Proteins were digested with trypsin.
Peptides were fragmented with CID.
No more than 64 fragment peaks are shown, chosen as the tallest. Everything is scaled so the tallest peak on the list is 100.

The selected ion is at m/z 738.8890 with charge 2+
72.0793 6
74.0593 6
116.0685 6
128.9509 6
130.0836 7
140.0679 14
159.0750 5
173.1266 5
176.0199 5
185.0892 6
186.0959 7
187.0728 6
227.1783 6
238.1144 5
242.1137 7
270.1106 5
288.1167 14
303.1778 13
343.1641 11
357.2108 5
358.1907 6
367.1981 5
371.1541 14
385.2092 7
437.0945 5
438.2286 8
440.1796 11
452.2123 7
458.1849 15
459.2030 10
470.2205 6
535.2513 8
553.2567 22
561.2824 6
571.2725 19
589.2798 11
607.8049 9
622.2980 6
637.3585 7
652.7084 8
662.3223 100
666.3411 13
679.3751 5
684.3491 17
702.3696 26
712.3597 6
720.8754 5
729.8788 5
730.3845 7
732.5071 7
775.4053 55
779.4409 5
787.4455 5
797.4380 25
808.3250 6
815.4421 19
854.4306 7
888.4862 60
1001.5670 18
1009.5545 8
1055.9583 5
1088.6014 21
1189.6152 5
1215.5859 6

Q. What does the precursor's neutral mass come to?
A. 1475.763 Da, which is the difference m/z − 1.00728 multiplied by 2.

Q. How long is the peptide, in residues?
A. The peptide is 14 residues long.

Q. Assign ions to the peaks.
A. imm. T at 74.0593; a2 at 159.0750; b2 at 187.0728; b3-H2O at 270.1106; b3 at 288.1167; y3 at 303.1778; b4-H2O at 371.1541; b5-H2O at 458.1849; a6 at 561.2824; b6-H2O at 571.2725; b6 at 589.2798; y6 at 662.3223; b7-H2O at 684.3491; b7 at 702.3696; p-H2O(2+) at 729.8788; p-NH3(2+) at 730.3845; y7 at 775.4053; b8-H2O at 797.4380; b8 at 815.4421; y8 at 888.4862; y9 at 1001.5670; y10 at 1088.6014

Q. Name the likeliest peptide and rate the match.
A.
- DATTSLLLPFDAGR (confident)

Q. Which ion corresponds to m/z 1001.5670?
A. The annotation at m/z 1001.5670 is y9, which stands for the last 9 residues (LLLPFDAGR), charge 1+.

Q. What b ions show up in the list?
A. b2, b3, b6, b7 and b8.